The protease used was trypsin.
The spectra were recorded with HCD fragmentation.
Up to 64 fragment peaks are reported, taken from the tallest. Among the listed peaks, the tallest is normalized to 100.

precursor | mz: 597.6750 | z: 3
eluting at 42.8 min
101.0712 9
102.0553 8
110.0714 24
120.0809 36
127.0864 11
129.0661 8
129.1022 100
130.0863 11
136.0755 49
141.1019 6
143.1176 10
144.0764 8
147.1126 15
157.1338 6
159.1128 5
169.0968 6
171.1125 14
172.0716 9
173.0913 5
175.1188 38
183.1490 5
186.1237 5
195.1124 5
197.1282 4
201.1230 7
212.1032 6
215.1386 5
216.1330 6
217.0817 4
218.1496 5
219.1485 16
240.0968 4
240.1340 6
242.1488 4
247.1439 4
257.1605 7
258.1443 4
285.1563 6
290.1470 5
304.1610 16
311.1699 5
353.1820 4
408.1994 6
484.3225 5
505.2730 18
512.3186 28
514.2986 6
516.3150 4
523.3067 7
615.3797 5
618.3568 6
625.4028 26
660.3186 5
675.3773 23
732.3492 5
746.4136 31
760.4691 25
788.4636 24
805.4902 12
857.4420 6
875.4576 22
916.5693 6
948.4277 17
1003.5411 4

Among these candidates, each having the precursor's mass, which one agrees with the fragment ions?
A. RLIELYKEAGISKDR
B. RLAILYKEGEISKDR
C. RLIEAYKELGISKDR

RLIELYKEAGISKDR, option A.

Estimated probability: 0.99
Explained peaks: imm(Y) (136.0755), y1 (175.1188), y7 (746.4136), b4 (512.3186), b5 (625.4028), a6 (760.4691), b6 (788.4636), y6 (675.3773), y8 (875.4576), y4 (505.2730), b2-NH3 2+ (127.0864), imm(E) (102.0553), b8 2+ (523.3067), b7 (916.5693), y8-H2O (857.4420), internal-GIS-H2O (240.1340), b8-H2O 2+ (514.2986), y5 (618.3568), y2 (290.1470), a4 (484.3225), internal-AGI (242.1488), internal-GIS (258.1443)